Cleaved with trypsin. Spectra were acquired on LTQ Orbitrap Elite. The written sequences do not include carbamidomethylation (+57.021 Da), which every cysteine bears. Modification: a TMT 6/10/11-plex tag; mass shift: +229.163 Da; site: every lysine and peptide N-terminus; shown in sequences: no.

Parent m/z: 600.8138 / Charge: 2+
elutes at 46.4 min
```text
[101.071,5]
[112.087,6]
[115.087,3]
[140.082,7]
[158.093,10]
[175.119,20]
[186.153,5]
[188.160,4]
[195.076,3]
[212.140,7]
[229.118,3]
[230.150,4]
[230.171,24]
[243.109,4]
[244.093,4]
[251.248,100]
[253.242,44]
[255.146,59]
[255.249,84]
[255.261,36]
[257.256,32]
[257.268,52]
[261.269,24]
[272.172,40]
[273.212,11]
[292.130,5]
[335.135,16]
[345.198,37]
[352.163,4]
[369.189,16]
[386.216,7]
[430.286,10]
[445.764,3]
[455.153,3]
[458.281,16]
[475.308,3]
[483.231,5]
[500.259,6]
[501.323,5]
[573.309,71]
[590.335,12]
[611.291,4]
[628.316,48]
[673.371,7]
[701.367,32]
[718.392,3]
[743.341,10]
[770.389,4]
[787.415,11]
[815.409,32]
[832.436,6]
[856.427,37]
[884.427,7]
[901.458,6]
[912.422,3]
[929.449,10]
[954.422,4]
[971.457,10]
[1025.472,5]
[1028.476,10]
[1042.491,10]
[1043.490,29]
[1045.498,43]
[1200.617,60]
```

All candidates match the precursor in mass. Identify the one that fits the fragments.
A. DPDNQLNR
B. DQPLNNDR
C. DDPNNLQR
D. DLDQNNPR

Option D. In terms of matched b and y ions, the counts are 3 for A, 3 for B, 3 for C and 13 for D.

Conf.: high, 99%
Marked peaks: immonium Q at 101.071 | immonium R-NH3 at 112.087 | y1-NH3 at 158.093 | y1 at 175.119 | whole tag at 230.171 | y2-NH3 at 255.146 | y2 at 272.172 | b1 at 345.198 | y3-NH3 at 369.189 | y3 at 386.216 | a2 at 430.286 | b2 at 458.281 | y4-NH3 at 483.231 | y4 at 500.259 | b3 at 573.309 | y5-NH3 at 611.291 | y5 at 628.316 | a4 at 673.371 | b4 at 701.367 | y6 at 743.341 | a5 at 787.415 | b5 at 815.409 | y7 at 856.427 | a6 at 901.458 | b6-NH3 at 912.422 | b6 at 929.449 | parent at 1200.617